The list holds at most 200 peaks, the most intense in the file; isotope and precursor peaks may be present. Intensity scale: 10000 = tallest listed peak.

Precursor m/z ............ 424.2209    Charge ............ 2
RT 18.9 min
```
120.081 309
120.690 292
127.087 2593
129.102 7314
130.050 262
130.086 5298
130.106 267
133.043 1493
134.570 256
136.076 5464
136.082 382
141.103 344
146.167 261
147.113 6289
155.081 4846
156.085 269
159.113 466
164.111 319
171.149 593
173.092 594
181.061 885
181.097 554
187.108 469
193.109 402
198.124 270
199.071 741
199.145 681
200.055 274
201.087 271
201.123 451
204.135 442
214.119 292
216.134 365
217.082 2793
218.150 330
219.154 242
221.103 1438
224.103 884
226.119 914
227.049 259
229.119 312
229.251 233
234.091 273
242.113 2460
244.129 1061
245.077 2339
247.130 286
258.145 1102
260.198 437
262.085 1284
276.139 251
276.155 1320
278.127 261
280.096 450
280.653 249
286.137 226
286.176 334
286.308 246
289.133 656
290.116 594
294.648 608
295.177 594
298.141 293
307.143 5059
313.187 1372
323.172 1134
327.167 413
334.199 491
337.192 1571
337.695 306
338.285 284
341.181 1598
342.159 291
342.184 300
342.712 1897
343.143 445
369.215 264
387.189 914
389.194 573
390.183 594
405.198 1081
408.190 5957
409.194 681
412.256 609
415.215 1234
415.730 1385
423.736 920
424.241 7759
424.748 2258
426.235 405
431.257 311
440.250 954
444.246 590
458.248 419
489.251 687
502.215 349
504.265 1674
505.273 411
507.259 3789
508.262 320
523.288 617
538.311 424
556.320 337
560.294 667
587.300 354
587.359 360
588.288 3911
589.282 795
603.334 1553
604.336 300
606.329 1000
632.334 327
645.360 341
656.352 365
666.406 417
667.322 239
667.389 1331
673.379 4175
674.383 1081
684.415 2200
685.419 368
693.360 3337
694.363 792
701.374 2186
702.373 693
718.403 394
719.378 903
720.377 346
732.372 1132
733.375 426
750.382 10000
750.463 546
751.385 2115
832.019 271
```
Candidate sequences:
1. PGSVVTC[+57.0215]K, very strong, 99%
Modifications: carbamidomethylation on C7
Bonds covered: 7 of 7
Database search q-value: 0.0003
Source protein: DnaJ homolog subfamily A member 2-like (LOC113501015, A0A7E5WAV9)
Organism: Trichoplusia ni
Precursor neutral mass: 846.427 Da
Order not fixed by the main ion series: none
Explained peaks: y1 (147.11), y2 (307.14), y3 (408.19), y4 (507.26), y5 (606.33), y6 (693.36), y7 (750.38), b2 (155.08), b3 (242.11), b4 (341.18), b5 (440.25), y1-H2O (129.10), y1-NH3 (130.09), y2-H2O (289.13), y2-NH3 (290.12), y3-H2O (390.18), y4-H2O (489.25), y7-H2O (732.37), b3-H2O (224.10), b4-H2O (323.17), b6-H2O (523.29), a2 (127.09), a3 (214.12), a4 (313.19), a5 (412.26), parent-H2O 2+ (415.22), internal SV-CO (159.11), internal VV-CO (171.15), internal SV (187.11), internal VV (199.15), internal VT (201.12), internal GSV-H2O (226.12), internal TC[+57.0215]-CO (234.09), internal GSV (244.13), internal TC[+57.0215] (262.09), internal SVV (286.18), imm C(cam) (133.04), y1-H2O 13C (130.11), b2 13C (156.09), b4 13C (342.18), y3 13C (409.19), y4 13C (508.26), y6 13C (694.36), y7-H2O 13C (733.38), y7 13C (751.39)

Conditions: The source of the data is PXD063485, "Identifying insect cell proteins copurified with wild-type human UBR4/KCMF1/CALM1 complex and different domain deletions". The sample is from Trichoplusia ni. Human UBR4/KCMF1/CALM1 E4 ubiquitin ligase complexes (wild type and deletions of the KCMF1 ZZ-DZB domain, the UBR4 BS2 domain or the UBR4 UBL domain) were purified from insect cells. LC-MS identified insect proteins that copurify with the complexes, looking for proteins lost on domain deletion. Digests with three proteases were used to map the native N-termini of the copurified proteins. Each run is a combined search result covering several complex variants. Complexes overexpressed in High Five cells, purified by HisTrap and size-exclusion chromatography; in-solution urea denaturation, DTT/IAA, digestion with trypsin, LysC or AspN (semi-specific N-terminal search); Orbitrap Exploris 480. Sample conditions: strain: High Five cells; material: purified recombinant human UBR4/KCMF1/CALM1 complex with copurified insect proteins; extract: HisTrap affinity and size-exclusion purification. Protease for the digest: trypsin. Which instrument and fragmentation? Orbitrap Exploris 480 and HCD.